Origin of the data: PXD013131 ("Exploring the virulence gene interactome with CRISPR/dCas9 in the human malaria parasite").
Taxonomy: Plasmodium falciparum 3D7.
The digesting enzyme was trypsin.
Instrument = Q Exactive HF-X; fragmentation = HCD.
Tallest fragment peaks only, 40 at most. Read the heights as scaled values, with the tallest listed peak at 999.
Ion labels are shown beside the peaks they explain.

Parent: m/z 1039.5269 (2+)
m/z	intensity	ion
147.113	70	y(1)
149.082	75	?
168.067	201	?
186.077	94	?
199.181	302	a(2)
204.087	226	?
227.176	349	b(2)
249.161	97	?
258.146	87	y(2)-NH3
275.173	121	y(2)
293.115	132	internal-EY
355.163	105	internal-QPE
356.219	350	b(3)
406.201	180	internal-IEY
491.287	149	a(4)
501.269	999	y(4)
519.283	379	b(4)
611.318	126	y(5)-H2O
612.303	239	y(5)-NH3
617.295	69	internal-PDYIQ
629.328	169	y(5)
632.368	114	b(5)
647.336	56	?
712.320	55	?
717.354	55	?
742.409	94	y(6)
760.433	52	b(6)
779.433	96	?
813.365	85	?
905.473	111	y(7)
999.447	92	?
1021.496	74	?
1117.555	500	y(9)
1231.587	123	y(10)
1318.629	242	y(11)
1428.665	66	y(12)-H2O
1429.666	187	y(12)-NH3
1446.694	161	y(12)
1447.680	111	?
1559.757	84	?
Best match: LIEYIQSNPDYIQPEQK
Certainty: almost certain
Explained intensity: 80% | Cleavages seen: 13 of 16 | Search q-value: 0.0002 | Species: Plasmodium falciparum | Order taken from the database: P9-D10, P14-E15